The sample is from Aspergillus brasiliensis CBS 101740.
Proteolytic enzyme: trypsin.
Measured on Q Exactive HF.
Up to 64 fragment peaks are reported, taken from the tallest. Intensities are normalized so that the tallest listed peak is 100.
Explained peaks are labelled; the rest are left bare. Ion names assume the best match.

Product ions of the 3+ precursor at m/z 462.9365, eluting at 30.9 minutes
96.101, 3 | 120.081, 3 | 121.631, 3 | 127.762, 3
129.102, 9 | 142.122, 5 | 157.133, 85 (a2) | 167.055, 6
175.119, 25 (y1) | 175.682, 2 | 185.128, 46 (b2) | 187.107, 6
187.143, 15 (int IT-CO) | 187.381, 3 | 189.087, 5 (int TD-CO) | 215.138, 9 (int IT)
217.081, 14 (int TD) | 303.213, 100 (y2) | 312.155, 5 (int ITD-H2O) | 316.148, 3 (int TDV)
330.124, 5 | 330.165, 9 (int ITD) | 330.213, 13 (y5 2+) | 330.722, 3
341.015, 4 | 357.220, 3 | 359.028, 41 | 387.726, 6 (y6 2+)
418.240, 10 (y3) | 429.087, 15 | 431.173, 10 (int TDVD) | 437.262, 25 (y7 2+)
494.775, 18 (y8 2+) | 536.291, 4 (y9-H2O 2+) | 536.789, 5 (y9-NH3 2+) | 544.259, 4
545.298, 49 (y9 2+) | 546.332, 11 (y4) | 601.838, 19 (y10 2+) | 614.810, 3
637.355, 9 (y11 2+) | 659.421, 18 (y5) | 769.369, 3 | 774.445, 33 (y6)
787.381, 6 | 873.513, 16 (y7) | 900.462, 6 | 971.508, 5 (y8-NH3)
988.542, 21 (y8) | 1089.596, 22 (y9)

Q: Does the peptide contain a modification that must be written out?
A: No.

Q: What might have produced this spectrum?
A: LAITDVDLKDKR (confidence 0.99)

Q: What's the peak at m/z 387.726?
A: The peak at m/z 387.726 is the ion y6 2+, which here means the last 6 residues (DLKDKR), charge 2+.

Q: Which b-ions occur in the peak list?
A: b2.

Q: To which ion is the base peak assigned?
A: mz=303.213; ion=y2; description=the last 2 residues (KR), charge 1+